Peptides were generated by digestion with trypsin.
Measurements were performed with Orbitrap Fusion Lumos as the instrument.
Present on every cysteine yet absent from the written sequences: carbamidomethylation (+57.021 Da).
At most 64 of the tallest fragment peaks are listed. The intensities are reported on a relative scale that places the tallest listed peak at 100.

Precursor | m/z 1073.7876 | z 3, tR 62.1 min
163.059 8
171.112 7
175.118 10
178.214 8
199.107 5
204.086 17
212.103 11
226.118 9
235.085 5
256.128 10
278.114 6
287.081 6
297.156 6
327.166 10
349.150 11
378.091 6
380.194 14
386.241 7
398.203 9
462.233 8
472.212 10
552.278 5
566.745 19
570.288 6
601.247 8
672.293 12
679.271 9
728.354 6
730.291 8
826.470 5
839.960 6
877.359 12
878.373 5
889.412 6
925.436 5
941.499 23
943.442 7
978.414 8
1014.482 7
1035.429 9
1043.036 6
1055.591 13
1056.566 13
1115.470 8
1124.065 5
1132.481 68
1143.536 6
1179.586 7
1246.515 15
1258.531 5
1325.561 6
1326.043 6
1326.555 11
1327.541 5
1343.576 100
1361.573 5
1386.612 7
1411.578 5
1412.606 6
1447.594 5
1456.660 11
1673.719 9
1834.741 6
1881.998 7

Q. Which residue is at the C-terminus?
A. Arginine, R.

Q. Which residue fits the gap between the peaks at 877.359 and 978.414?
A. A residue mass of 101.048, that of threonine (T), matches the observed gap of 101.055.

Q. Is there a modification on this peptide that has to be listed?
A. No reportable modification.

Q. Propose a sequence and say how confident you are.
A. TPGAATASASGAAEDGACGCLPNPGTFEECHR
Confidence: 0.99
Lower-ranked matches: none found

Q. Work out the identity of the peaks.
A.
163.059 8 none
171.112 7 a2
175.118 10 y1
178.214 8 none
199.107 5 b2
204.086 17 none
212.103 11 internal PN
226.118 9 internal PGA
235.085 5 none
256.128 10 b3
278.114 6 none
287.081 6 none
297.156 6 internal PGAA
327.166 10 b4
349.150 11 none
378.091 6 internal CGC
380.194 14 b5-H2O
386.241 7 none
398.203 9 b5
462.233 8 none
472.212 10 y3
552.278 5 b7-H2O
566.745 19 y9^2+
570.288 6 b7
601.247 8 y4
672.293 12 y11^2+
679.271 9 none
728.354 6 b9
730.291 8 y5
826.470 5 none
839.960 6 none
877.359 12 y6
878.373 5 none
889.412 6 none
925.436 5 b12-H2O
941.499 23 none
943.442 7 b12
978.414 8 y7
1014.482 7 b13
1035.429 9 y8
1043.036 6 none
1055.591 13 none
1056.566 13 none
1115.470 8 none
1124.065 5 none
1132.481 68 y9
1143.536 6 b14
1179.586 7 none
1246.515 15 y10
1258.531 5 none
1325.561 6 none
1326.043 6 none
1326.555 11 y11-NH3
1327.541 5 none
1343.576 100 y11
1361.573 5 none
1386.612 7 b17
1411.578 5 y27^2+
1412.606 6 none
1447.594 5 none
1456.660 11 y12
1673.719 9 y14
1834.741 6 none
1881.998 7 none

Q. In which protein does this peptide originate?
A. Mitochondrial import receptor subunit TOM40 homolog (TOMM40, O96008), residues 57 to 88.